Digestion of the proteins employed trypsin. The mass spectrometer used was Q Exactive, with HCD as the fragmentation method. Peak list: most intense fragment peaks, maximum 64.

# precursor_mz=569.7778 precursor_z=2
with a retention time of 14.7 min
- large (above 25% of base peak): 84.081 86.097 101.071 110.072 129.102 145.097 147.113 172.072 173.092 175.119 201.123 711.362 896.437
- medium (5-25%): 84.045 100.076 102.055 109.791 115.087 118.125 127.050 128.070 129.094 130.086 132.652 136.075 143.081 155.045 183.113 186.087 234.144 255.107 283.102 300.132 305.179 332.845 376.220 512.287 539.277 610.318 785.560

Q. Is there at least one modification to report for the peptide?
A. The answer is no.

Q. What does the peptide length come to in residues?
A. Its length is 12 residues.

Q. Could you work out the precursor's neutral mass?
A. 1137.541 Da [(m/z − 1.00728) × 2].

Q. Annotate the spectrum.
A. 147.113 -> y1 +K; 234.144 -> y2 +S; 305.179 -> y3 +A; 376.220 -> y4 +A; 539.277 -> y5 +Y; 610.318 -> y6 +A; 711.362 -> y7 +T; 896.437 -> y9 +GQ; 172.072 -> b2 +GN; 300.132 -> b4 +AG; 129.102 -> y1-H2O; 130.086 -> y1-NH3; 155.045 -> b2-NH3; 283.102 -> b4-NH3; 84.045 -> imm. Q-NH3; 84.081 -> imm. K-NH3; 101.071 -> imm. Q; 136.075 -> imm. Y

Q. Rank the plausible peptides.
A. GNAGQTAYAASK, 0.99

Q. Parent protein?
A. 3-oxoacyl-[acyl-carrier-protein] reductase (fabG, E6MHX2, Pseudoramibacter alactolyticus), residues 153 to 164.

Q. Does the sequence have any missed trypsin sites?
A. There are none.

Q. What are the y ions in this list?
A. y1, y2, y3, y4, y5, y6, y7 and y9.

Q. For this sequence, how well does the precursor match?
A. The theoretical value, m/z 569.7780, yields a relative error of -0.4 ppm.